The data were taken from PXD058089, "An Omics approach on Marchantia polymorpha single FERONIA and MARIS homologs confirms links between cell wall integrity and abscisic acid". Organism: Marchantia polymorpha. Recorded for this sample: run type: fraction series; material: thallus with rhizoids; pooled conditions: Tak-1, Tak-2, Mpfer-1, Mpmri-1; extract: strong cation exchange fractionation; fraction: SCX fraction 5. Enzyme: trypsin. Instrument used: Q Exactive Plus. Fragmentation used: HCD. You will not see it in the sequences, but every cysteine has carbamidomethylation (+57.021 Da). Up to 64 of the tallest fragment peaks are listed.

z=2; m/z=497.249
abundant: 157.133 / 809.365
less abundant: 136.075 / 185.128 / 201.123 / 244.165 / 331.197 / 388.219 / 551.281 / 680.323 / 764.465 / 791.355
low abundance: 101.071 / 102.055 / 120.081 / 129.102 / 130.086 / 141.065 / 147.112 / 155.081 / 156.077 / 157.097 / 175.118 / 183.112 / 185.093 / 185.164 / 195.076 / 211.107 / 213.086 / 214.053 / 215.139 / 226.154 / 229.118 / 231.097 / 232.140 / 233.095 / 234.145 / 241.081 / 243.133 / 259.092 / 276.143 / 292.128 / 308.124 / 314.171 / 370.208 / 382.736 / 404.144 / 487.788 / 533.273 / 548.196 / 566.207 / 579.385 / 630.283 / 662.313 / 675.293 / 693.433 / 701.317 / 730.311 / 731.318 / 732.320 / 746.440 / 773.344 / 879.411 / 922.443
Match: AIEEYGSPK
Probability: 0.99
Other contenders: none in contention
Mods: none
Formula: C44H68N10O16
Calculated mass: 992.4815 Da
Matched intensity: 83%
Bond coverage: 8 of 8
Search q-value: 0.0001
Taxon: Marchantia polymorpha
Order not shown by the fragments: none
Peak annotations: y1 147.112, y2 244.165, y3 331.197, y4 388.219, y5 551.281, y5++ 276.143, y6 680.323, y7 809.365, y8 922.443, b2 185.128, b3 314.171, y1-H2O 129.102, y1-NH3 130.086, y2-H2O 226.154, y4-H2O 370.208, y5-H2O 533.273, y6-H2O 662.313, y7-H2O 791.355, b7-H2O 732.320, a2 157.133, internal SP-CO 157.097, internal SP 185.093, internal IE-CO 215.139, internal EE-CO 231.097, internal EE-H2O 241.081, internal IE 243.133, internal EE 259.092, internal YGS 308.124, immonium E 102.055, immonium Y 136.075